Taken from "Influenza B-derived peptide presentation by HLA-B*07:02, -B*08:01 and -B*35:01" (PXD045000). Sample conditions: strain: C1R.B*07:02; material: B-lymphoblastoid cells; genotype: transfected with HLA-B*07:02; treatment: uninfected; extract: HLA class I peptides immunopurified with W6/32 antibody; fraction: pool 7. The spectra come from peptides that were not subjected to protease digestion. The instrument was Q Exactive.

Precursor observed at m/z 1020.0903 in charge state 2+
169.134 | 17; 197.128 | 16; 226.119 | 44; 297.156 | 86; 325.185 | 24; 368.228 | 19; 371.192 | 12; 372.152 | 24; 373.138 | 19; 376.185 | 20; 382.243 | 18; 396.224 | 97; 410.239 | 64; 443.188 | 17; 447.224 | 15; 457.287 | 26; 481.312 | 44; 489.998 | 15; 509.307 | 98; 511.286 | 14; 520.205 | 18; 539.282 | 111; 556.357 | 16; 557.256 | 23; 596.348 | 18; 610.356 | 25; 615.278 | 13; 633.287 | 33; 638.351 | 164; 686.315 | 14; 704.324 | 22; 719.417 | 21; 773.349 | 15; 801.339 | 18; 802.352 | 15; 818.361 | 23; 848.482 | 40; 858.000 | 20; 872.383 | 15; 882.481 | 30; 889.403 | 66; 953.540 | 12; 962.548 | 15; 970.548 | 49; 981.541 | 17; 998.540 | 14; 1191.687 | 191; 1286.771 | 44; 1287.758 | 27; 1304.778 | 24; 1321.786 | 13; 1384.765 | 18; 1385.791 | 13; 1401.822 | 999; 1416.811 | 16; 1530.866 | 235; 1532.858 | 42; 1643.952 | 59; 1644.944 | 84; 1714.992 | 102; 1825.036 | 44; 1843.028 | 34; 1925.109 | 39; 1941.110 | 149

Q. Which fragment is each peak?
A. 169.13 a2 | 197.13 b2 | 226.12 int. PQ | 297.16 int. PQA | 325.19 b3 | 368.23 a4 | 396.22 b4 | 410.24 int. PQAL | 457.29 y4 | 481.31 a5 | 509.31 b5 | 539.28 int. IVYY | 556.36 y5 | 596.35 y10++ | 610.36 a6 | 638.35 b6 | 719.42 y6 | 848.48 b8 | 858.00 y15++ | 882.48 y7 | 953.54 b17-H2O++ | 962.55 b17++ | 970.55 y17++ | 981.54 y8 | 1191.69 y10 | 1287.76 y11-NH3 | 1304.78 y11 | 1401.82 y12 | 1530.87 y13 | 1643.95 y14 | 1644.94 y14 isotope | 1714.99 y15 | 1825.04 y16-H2O | 1843.03 y16

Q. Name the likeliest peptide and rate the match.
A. VPQALEPLPIVYYVGRKP
Probability correct: 99%